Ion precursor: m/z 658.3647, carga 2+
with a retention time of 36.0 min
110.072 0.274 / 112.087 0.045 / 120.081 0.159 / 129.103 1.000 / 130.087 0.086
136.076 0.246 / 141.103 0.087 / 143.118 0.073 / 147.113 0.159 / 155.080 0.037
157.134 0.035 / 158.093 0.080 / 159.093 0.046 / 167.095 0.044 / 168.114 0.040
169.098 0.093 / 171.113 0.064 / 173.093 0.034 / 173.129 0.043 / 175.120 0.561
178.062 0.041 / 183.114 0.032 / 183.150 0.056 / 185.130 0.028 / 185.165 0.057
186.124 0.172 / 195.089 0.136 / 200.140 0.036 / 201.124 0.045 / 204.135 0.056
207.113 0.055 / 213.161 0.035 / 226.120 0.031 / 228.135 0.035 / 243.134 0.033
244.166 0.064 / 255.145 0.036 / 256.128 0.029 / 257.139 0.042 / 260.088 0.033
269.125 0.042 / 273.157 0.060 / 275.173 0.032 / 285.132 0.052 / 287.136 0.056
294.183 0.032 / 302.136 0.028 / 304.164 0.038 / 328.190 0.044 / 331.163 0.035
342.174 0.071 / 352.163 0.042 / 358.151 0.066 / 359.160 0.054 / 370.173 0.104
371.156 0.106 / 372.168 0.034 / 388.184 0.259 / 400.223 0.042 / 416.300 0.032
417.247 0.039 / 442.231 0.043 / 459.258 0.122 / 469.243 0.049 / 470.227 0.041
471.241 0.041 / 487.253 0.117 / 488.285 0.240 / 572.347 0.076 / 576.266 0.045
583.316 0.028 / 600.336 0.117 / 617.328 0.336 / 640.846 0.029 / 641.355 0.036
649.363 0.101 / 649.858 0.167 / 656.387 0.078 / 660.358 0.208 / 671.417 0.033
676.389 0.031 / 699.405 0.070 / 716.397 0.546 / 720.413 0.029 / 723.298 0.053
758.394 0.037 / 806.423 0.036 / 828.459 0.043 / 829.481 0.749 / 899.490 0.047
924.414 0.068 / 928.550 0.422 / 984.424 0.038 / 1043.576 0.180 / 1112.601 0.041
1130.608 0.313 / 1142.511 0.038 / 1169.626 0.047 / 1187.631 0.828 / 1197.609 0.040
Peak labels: {"112.09": "immonium R-NH3", "157.13": "AL-CO internal", "158.09": "y1-NH3", "168.11": "b2-H2O", "169.10": "b2-NH3", "175.12": "y1", "185.13": "AL internal", "185.17": "VL-CO internal", "186.12": "b2", "213.16": "VL internal", "243.13": "LE internal", "255.15": "b3-H2O", "256.13": "b3-NH3", "260.09": "GSD internal", "273.16": "b3", "287.14": "y2-NH3", "302.14": "SDV internal", "304.16": "y2", "328.19": "DVL internal", "359.16": "GSDV internal", "370.17": "b4-H2O", "371.16": "b4-NH3", "388.18": "b4", "400.22": "y3-NH3", "417.25": "y3", "459.26": "a5", "469.24": "b5-H2O", "470.23": "b5-NH3", "487.25": "b5", "488.29": "y4", "572.35": "a6", "583.32": "b6-NH3", "600.34": "b6", "617.33": "y5", "649.36": "precursor-H2O²⁺", "649.86": "precursor-NH3²⁺", "699.41": "b7", "716.40": "y6", "829.48": "y7", "899.49": "b9", "928.55": "y8", "1043.58": "y9", "1112.60": "y10-H2O", "1130.61": "y10", "1169.63": "y11-H2O", "1187.63": "y11"}
Best hit: KGSDVLVEALER [confident, 99%]
Chemical formula: C56H98N16O20
Matched intensity: 61%
Bonds covered: 11 of 11
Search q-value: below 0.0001

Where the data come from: Digest: trypsin. Note that fragmentation was by HCD.